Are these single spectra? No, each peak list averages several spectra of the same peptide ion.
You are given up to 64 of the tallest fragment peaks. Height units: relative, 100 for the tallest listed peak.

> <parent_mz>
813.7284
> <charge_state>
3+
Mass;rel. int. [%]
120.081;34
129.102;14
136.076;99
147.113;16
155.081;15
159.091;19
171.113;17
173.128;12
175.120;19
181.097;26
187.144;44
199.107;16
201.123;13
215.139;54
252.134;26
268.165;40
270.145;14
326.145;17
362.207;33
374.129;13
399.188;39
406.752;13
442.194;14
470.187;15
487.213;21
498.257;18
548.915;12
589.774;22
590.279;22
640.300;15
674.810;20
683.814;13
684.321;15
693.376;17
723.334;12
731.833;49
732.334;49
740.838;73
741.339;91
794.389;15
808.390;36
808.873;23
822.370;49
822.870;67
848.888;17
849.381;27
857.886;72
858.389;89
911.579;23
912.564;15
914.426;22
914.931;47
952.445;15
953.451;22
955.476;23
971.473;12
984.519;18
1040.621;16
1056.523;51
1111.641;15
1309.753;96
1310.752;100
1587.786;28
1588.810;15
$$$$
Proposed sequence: SGDNIILNMPN[+0.9840]NVTFDSSSATLK
How sure: outside chance
Also possible: SGDNIILNMPNN[+0.9840]VTFDSSSATLK - outside chance; SGDNIILN[+0.9840]MPNNVTFDSSSATLK - outside chance
The site of the modification is ambiguous.
Protein match: Probable lipoprotein YiaD (yiaD, P37665) | Taxon: Escherichia coli
Assignments (first sequence):
- y(1), 147.113
- y(7), 693.376
- y(8), 808.390
- y(9), 955.476
- y(10), 1056.523
- y(14)(2+), 741.339
- b(4), 374.129
- b(5), 487.213
- y(1)-H2O, 129.102
- y(13)-H2O(2+), 683.814
- y(13)-NH3(2+), 684.321
- y(14)-H2O(2+), 732.334
- b(5)-NH3, 470.187
- imm(F), 120.081

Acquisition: Sample source (organism): Escherichia coli. The technique used to fragment the peptides was HCD.